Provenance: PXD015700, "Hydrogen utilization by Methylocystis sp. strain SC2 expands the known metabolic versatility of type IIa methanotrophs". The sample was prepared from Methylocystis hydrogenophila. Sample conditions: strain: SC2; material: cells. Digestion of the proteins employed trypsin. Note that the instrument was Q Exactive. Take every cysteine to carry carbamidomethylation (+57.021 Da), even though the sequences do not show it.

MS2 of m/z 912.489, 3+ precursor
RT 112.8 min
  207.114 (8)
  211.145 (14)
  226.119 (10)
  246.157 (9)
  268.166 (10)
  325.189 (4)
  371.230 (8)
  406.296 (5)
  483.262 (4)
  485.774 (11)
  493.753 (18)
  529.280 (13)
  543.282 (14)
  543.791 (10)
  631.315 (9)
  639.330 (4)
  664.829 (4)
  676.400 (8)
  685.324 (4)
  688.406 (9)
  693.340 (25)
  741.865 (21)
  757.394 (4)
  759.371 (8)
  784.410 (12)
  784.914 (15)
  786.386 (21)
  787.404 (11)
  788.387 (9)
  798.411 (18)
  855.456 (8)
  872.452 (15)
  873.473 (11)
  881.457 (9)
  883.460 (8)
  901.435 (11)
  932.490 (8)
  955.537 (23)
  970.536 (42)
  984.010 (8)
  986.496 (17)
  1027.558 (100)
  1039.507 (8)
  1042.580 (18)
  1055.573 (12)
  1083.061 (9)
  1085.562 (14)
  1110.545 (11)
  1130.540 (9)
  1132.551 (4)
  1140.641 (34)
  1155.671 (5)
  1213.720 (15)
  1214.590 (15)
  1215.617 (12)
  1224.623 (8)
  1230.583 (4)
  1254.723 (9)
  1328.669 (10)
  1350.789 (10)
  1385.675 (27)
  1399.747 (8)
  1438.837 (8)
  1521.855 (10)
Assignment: WHVHAQINVEGGGPIIGPGQWIEIK
P(correct): 90%
Modified residues: none
Calculated mass: 2734.4344 Da
Matched intensity: 59%
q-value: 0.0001
What each peak is: 211.145 internal PI, 268.166 internal GPI, 325.189 internal GGPI, 371.230 y3-H2O, 485.774 y8^2+, 493.753 b8^2+, 543.282 b9^2+, 631.315 b5, 664.829 b12^2+, 688.406 y5, 693.340 b13^2+, 741.865 b14^2+, 759.371 b6, 798.411 b15^2+, 872.452 b7, 873.473 y7, 883.460 b17^2+, 932.490 y18^2+, 970.536 y8, 986.496 b8, 1027.558 y9, 1085.562 b9, 1140.641 y10, 1214.590 b10, 1328.669 b12, 1350.789 y12, 1385.675 b13, 1521.855 y15